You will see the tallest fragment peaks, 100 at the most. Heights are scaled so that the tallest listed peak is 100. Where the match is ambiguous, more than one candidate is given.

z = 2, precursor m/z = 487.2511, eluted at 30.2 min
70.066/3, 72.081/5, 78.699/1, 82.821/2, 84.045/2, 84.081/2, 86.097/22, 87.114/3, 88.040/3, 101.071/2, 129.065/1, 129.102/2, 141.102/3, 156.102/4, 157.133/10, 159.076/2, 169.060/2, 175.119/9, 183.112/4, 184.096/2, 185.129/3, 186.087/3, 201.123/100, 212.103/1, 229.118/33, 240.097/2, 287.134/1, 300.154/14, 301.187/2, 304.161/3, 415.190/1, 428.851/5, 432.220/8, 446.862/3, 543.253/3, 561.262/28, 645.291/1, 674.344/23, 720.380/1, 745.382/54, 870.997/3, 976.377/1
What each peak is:
m/z 201.123: a2
m/z 745.382: y6
m/z 229.118: b2
m/z 561.262: y4
m/z 674.344: y5
m/z 86.097: Imm-L/I
m/z 300.154: b3
m/z 157.133: int IA-CO
m/z 175.119: y1
m/z 432.220: y3
m/z 185.129: int IA
m/z 543.253: y4-H2O
m/z 304.161: y2
m/z 88.040: a1
m/z 101.071: Imm-Q
m/z 84.045: Imm-E-H2O
m/z 287.134: y2-NH3
m/z 415.190: y3-NH3
Proposed sequence: DIAIEQER
Reliability: 99%
Modified residues: none
Calculated monoisotopic mass: 972.4876 Da
Error: +0.0 ppm
Explained intensity: 84%
Bond coverage: 6 of 7
Species: Mus musculus

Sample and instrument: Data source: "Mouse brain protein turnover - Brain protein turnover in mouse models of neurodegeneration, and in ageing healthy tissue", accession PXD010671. Sample origin: Mus musculus. Digestion protease: trypsin. The peptide ions were fragmented by HCD; the mass spectrometer was Q Exactive.